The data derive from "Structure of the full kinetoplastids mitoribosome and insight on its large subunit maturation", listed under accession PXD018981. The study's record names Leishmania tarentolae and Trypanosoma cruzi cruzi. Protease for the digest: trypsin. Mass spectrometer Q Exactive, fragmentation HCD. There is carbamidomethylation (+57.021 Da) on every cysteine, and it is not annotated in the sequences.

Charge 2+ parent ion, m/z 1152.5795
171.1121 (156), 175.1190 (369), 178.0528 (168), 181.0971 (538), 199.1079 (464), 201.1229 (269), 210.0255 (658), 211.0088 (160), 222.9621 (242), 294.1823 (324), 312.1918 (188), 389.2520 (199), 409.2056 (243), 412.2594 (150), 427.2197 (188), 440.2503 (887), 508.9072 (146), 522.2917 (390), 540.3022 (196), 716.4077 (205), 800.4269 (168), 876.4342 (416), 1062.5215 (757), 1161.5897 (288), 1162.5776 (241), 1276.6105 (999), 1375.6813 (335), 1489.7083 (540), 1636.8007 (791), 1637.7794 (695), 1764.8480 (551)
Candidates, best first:
1. DLPTLQFNVDVWCAQQTLR, 99%
Precursor mass error: +3.3 ppm
Explained intensity: 78%
Bond coverage: 12 of 18
Source protein: Uncharacterized protein (LtaPh_1015100, A0A640KAA9)
Residues: 138-156
Neutral mass: 2303.144 Da
Ions assigned:
- internal PT-CO, 171.1121
- y1, 175.1190
- internal PT-H2O, 181.0971
- internal PT, 199.1079
- a2, 201.1229
- internal LPT-H2O, 294.1823
- internal LPT, 312.1918
- y3, 389.2520
- b4-H2O, 409.2056
- b4, 427.2197
- internal PTLQ, 440.2503
- b5-H2O, 522.2917
- b5, 540.3022
- y6, 716.4077
- y7, 876.4342
- y8, 1062.5215
- y9, 1161.5897
- y10, 1276.6105
- y11, 1375.6813
- y12, 1489.7083
- y13, 1636.8007
- y14, 1764.8480